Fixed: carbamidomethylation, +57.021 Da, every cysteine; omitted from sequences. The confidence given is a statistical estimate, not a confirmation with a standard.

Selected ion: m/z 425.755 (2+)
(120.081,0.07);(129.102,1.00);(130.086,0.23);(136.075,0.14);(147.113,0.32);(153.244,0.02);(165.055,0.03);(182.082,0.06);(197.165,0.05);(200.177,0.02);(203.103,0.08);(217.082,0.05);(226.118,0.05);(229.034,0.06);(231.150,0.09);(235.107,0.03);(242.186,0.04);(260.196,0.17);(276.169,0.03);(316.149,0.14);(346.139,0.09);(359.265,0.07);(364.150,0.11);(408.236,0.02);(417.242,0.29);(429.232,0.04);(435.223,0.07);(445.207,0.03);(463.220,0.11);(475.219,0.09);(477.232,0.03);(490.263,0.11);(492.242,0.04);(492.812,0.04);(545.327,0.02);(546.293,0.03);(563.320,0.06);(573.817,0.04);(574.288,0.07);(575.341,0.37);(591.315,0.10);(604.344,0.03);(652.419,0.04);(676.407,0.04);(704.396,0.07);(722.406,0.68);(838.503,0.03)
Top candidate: KFSEVLK [confident, 99%]
Modifications: none
Formula: C40H67N9O11
Explained intensity: 79%
Bond coverage: 5 of 6
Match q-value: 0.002
Protein: Creatine kinase B-type (CKB, P12277)
Measured neutral mass: 849.495 Da
Residues the ladder does not order: S3-E4
What each peak is:
129.102,y1-H2O
722.406,y6
575.341,y5
147.113,y1
417.242,p-NH3++
130.086,y1-NH3
260.196,y2
316.149,int(SEV)
463.220,int(FSEV)
364.150,int(FSE)
591.315,b5
346.139,int(FSE-H2O)
475.219,b4-NH3
704.396,b6
359.265,y3
120.081,Imm-F
574.288,b5-NH3
563.320,a5
217.082,int(SE)
492.242,b4
429.232,int(SEVL)
242.186,y2-H2O
276.169,b2
235.107,int(FS)

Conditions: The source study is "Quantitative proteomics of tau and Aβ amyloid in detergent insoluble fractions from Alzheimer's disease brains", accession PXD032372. Species: Homo sapiens. Peptides were generated by digestion with Lys-N. Spectra from Orbitrap Eclipse, fragmentation method HCD.